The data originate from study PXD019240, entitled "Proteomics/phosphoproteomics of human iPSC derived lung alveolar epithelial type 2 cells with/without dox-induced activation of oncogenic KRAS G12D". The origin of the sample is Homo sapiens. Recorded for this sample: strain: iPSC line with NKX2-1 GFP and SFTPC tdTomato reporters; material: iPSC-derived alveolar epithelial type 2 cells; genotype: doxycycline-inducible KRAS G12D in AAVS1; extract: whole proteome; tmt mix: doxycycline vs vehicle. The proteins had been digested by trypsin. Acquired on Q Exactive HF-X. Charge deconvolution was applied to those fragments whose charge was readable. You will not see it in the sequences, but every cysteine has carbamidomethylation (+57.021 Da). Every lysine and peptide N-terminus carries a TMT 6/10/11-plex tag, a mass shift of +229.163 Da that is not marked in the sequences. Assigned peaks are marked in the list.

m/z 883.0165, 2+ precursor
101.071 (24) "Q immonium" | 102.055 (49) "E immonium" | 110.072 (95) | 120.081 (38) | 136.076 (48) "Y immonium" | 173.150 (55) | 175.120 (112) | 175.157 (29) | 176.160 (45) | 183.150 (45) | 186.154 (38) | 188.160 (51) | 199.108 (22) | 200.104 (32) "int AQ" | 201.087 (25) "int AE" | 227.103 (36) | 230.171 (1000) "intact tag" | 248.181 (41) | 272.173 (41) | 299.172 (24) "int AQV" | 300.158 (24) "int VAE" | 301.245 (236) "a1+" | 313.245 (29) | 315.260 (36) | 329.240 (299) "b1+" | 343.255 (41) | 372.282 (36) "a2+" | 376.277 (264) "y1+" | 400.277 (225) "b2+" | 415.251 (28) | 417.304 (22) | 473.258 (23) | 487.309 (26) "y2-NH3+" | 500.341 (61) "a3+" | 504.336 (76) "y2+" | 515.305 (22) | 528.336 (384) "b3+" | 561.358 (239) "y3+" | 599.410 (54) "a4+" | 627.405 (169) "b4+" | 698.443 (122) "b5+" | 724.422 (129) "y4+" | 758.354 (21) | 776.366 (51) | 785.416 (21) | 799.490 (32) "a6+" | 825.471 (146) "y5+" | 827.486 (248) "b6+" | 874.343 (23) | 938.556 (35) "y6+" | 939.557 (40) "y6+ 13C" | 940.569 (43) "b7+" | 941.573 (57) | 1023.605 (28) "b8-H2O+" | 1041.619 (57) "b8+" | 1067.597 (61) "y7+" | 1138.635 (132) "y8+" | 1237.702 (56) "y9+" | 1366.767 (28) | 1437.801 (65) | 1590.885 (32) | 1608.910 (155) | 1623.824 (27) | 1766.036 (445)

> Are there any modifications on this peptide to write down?
Modifications to report: none.

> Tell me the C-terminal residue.
K = lysine.

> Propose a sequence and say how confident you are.
VAQVAEITYGQK - confident, 99%

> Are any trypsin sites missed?
Count: 0.

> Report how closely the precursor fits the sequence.
Error in ppm: -0.2 (calculated m/z 883.0166).

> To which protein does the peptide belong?
Erlin-2 (ERLIN2, O94905), residues 221 to 232.

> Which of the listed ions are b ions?
b1, b2, b3, b4, b5, b6, b7 and b8.